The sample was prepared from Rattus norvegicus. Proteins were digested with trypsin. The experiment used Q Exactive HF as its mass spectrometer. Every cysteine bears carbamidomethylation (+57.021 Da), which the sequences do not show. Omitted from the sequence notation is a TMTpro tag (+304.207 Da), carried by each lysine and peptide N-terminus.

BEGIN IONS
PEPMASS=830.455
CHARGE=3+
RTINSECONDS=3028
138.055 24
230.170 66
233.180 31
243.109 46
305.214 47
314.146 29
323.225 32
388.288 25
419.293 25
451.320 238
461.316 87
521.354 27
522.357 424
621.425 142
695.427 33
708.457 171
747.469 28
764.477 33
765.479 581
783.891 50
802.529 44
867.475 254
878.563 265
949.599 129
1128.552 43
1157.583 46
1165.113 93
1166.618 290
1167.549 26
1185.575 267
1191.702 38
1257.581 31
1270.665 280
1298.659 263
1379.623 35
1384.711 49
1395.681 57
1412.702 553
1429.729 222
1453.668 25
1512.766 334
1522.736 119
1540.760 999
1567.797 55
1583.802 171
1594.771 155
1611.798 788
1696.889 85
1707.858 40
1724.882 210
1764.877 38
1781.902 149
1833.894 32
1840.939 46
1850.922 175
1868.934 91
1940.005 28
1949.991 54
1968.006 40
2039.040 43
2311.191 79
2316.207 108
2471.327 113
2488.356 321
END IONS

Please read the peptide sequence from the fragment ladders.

For precursor m/z 830.455 and charge 3+: neutral mass 2488.343 Da.

y-ion series, C-terminus onward, starting at 19.018 (water plus a proton):
y1 451.320: +432.302 = K(+304.21)
y2 522.357: +71.037 = A
y3 621.425: +99.068 = V
y4 708.457: +87.032 = S
y5 765.479: +57.022 = G
y6 878.563: +113.084 = L/I
y7 949.599: +71.036 = A
y9 1191.702: +242.103 = maybe N + Q; order not shown
Spacing between the final y ion and MH+: 1297.65 = a stretch that the mass alone does not identify

b ions, from the N-terminus, starting at a proton (1.007):
b1 461.316: +460.309 = R with the terminal +304.21
b3 695.427: +234.111 = maybe A + Y, or F + S, or H + P; order not shown
b5 867.475: +172.048 = maybe D + G; order not shown
b7 1128.552: +261.077 = maybe C(+57.02) + T, or M(+15.99) + N; order not shown
b8 1185.575: +57.023 = G
b9 1298.659: +113.084 = L/I
b10 1412.702: +114.043 = N
b11 1540.760: +128.058 = Q
b12 1611.798: +71.038 = A
b13 1724.882: +113.084 = L/I
b14 1781.902: +57.020 = G
b15 1868.934: +87.032 = S
b16 1968.006: +99.072 = V
b17 2039.040: +71.034 = A
Remaining mass between the last b ion and MH+ - H2O: 432.30 = K(+304.21)

From these steps alone: R(234.111 Da)(172.048 Da)(261.077 Da)GLNQALGSVAK. I and L are not distinguished.

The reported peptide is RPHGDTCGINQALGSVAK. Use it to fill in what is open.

234.111 Da is PH, whose residues add up to 234.112.
172.048 Da is GD, whose residues add up to 172.048.
261.077 Da is TC(+57.02), whose residues add up to 261.078.
Total: 2488.347 Da calculated, 2488.343 Da from the precursor.

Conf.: 99%
Peak labels: b11 1540.760 | b12 1611.798 | y5 765.479 | b10 1412.702 | y2 522.357 | a11 1512.766 | a9 1270.665 | b8 1185.575 | y6 878.563 | b9 1298.659 | b5 867.475 | y1 451.320 | b13 1724.882 | b15-H2O 1850.922 | y4 708.457 | a12 1583.802 | b12-NH3 1594.771 | b14 1781.902 | y3 621.425 | y7 949.599 | b15 1868.934 | b1 461.316 | a13 1696.889 | b10-NH3 1395.681 | b16-H2O 1949.991 | a10 1384.711 | whole tag 305.214 | a8 1157.583 | a15 1840.939 | NQ internal 243.109 | b7 1128.552 | b17 2039.040 | b13-NH3 1707.858 | b16 1968.006 | b14-NH3 1764.877 | y9 1191.702 | b3 695.427 | NQA internal 314.146 | a16 1940.005 | y5-H2O 747.469